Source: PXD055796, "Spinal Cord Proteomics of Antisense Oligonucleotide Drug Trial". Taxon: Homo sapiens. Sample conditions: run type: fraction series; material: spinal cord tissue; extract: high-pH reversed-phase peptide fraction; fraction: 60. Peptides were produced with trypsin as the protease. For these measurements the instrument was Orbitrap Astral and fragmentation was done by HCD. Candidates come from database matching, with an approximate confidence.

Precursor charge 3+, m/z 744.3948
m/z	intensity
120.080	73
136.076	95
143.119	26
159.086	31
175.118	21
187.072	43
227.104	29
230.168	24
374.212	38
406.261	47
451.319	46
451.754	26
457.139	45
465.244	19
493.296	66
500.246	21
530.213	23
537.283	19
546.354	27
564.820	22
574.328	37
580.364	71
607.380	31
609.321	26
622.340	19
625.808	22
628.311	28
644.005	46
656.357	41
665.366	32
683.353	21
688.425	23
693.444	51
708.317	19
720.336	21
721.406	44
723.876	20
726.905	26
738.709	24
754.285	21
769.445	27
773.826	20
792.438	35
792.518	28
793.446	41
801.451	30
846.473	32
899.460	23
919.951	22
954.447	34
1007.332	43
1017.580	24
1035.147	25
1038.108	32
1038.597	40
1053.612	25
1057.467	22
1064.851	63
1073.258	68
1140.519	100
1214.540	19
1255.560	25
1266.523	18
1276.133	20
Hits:
#1 [TMTpro]-SSWSSDEGIGEVLEK[TMTpro] (near certain)
Modified residues: a TMTpro tag on the N-terminus and a TMTpro tag on K15 | Elemental formula: C85[13C]14H157N19[15N]4O34 | Error: +0.5 ppm | Intensity explained: 18% | Bonds covered: 7 of 14 | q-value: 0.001 | Residues the ladder does not order: S1-W3, S4-D6, E7-G8, I9-E11
What each peak is:
120.080	73	none
136.076	95	none
143.119	26	none
159.086	31	none
175.118	21	none
187.072	43	none
227.104	29	none
230.168	24	none
374.212	38	none
406.261	47	none
451.319	46	y1
451.754	26	none
457.139	45	none
465.244	19	none
493.296	66	none
500.246	21	none
530.213	23	none
537.283	19	none
546.354	27	none
564.820	22	none
574.328	37	none
580.364	71	y2
607.380	31	none
609.321	26	none
622.340	19	none
625.808	22	none
628.311	28	none
644.005	46	none
656.357	41	none
665.366	32	b3
683.353	21	none
688.425	23	none
693.444	51	y3
708.317	19	none
720.336	21	none
721.406	44	none
723.876	20	none
726.905	26	none
738.709	24	p-17(3+)
754.285	21	none
769.445	27	none
773.826	20	none
792.438	35	none
792.518	28	y4
793.446	41	none
801.451	30	none
846.473	32	none
899.460	23	none
919.951	22	none
954.447	34	b6
1007.332	43	none
1017.580	24	none
1035.147	25	none
1038.108	32	none
1038.597	40	none
1053.612	25	none
1057.467	22	none
1064.851	63	none
1073.258	68	none
1140.519	100	b8
1214.540	19	none
1255.560	25	none
1266.523	18	none
1276.133	20	none